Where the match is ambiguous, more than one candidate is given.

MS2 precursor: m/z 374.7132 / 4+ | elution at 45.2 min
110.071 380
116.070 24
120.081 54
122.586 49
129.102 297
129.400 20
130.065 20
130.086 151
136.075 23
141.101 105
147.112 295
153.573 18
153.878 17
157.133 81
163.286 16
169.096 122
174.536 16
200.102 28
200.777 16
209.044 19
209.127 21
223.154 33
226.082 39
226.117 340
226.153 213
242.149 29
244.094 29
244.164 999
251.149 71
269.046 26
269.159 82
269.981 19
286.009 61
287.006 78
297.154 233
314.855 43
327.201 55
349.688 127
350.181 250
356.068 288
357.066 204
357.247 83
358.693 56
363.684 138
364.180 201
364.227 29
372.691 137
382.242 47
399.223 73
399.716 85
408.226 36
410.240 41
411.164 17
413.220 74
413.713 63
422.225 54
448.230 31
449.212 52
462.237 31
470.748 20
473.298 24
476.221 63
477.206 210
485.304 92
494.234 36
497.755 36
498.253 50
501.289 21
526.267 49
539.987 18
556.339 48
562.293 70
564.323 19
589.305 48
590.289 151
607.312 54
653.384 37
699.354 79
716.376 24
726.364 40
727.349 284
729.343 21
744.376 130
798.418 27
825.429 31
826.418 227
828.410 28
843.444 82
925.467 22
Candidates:
* QDLHIHVPAGAIPK - 99%
Modifications: none
Elemental formula: C68H110N20O18
Calculated mass: 1494.8307 Da
From protein: Lon protease (lon, A0A0K2GGH6)
Position in protein: 674-687
Protein's organism: Nitrospira moscoviensis
Observed mass: 1494.824 Da
Order not fixed by the main ion series: Q1-D2, L3-H4, G10-A11
Matched peaks: 147.112 y1 | 244.164 y2 | 122.586 y2++ | 357.247 y3 | 485.304 y5 | 556.339 y6 | 327.201 y7++ | 244.094 b2 | 494.234 b4 | 607.312 b5 | 744.376 b6 | 372.691 b6++ | 843.444 b7 | 422.225 b7++ | 470.748 b8++ | 129.102 y1-H2O | 130.086 y1-NH3 | 226.153 y2-H2O | 226.082 b2-H2O | 476.221 b4-H2O | 477.206 b4-NH3 | 589.305 b5-H2O | 590.289 b5-NH3 | 726.364 b6-H2O | 727.349 b6-NH3 | 363.684 b6-H2O++ | 364.180 b6-NH3++ | 825.429 b7-H2O | 826.418 b7-NH3 | 413.220 b7-H2O++ | 413.713 b7-NH3++ | 462.237 b8-NH3++ | 497.755 b9-NH3++ | 526.267 b10-NH3++ | 716.376 a6 | 141.101 int PA-CO | 169.096 int PA | 200.102 int AGA | 223.154 int LH-CO | 226.117 int PAG | 242.149 int GAI | 251.149 int LH | 297.154 int PAGA | 410.240 int PAGAI | 501.289 int LHIH | 110.071 immonium H

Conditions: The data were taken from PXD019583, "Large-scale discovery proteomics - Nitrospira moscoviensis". Species: Nitrospira moscoviensis. Conditions of this sample: run type: fraction series; strain: M-1; genome: NZ_CP011801.1; material: cells; medium: NOB mineral salts medium with nitrite; setting: membrane bioreactor, steady state; extract: soluble protein fraction, high pH reversed-phase fractionated; fraction: high pH fraction 5. Proteins were subjected to digestion with trypsin. The mass spectrometer used for acquisition was Q Exactive.